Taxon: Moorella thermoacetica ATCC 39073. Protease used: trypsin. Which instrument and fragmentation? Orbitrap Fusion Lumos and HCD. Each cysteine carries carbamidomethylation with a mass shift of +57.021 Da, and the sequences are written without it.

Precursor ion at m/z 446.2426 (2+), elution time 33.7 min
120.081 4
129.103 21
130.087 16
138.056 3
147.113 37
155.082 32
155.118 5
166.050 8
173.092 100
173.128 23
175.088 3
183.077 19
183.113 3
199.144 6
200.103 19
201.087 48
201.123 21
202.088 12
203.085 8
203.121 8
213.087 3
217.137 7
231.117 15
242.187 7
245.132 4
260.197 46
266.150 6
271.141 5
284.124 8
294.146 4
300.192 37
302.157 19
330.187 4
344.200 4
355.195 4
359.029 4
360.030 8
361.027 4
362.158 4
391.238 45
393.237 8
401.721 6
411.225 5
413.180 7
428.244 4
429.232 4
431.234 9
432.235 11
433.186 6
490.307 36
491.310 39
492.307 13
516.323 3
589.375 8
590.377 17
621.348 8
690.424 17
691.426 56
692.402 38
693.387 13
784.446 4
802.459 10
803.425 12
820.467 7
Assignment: AQAMVMLK (99%)
Chemical formula: C38H70N10O10S2; Monoisotopic mass: 890.4718 Da; Precursor error: -1.3 ppm; Intensity explained: 27%; Bonds covered: 6 of 7; Protein match: SLH domain-containing protein (Moth_2341, Q2RG12); Protein positions: 536-543; Organism: Moorella thermoacetica; Measured neutral mass: 890.471 Da; Order taken from the database: A1-Q2
Assignments: 260.20 [y2], 391.24 [y3], 147.11 [y1], 490.31 [y4], 129.10 [y1-H2O], 183.08 [b2-NH3], 200.10 [b2], 130.09 [y1-NH3], 621.35 [y5], 242.19 [y2-H2O], 271.14 [b3], 362.16 [int. MVM], 344.20 [int. VML]